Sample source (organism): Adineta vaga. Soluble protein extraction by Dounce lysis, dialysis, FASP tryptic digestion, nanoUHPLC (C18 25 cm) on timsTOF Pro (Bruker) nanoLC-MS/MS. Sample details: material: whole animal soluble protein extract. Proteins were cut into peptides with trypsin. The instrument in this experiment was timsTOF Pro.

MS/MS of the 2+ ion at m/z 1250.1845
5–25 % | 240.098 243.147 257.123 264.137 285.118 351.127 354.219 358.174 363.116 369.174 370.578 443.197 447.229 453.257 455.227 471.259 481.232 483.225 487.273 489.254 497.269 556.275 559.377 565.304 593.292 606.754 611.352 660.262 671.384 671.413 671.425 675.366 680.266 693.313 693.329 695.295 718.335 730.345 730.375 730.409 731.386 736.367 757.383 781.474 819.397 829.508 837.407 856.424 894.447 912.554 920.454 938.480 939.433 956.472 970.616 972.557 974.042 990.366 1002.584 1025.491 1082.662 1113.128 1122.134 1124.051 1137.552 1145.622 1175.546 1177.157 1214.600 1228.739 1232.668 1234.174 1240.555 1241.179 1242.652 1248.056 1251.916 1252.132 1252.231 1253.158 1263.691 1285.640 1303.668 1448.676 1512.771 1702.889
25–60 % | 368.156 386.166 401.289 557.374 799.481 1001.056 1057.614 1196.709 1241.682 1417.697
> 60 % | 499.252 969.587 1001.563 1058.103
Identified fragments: 401.29 = y(3) +LLR, 557.37 = y(5) +GV, 671.43 = y(6) +N, 799.48 = y(7) +Q, 912.55 = y(8) +L, 969.59 = y(9) +G, 1082.66 = y(10) +I, 1196.71 = y(11) +N, 972.56 = y(18)²⁺, 1001.06 = y(19)²⁺ +G, 1057.61 = y(20)²⁺ +I, 386.17 = b(3) +EQQ, 499.25 = b(4) +I, 556.28 = b(5) +G, 956.47 = b(9), 1303.67 = b(12) +SFL, 1417.70 = b(13) +N, 1113.13 = y(21)-NH3²⁺, 1177.16 = y(22)-NH3²⁺, 240.10 = b(2)-H2O, 368.16 = b(3)-H2O, 481.23 = b(4)-H2O, 736.37 = b(7)-H2O, 837.41 = b(8)-H2O, 939.43 = b(9)-NH3, 1025.49 = b(10)-H2O, 1285.64 = b(12)-H2O, 1512.77 = b(14)-H2O, 358.17 = a(3), 471.26 = a(4), 1241.18 = prec-H2O²⁺, 1241.68 = prec-NH3²⁺, 257.12 = int(QQ), 1001.56 = y(19)²⁺ isotope
Assignment: EQQIGPTTTSFLNIGLQNGVLLR
Probability correct: 99%
Not ruled out: -
Elemental formula: C110H183N31O35
Theoretical neutral mass: 2498.3493 Da
Error: +2.1 ppm
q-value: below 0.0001
Precursor neutral mass: 2498.354 Da
Order not shown by the fragments: E1-Q3, P6-T9, S10-L12, G19-V20, L21-R23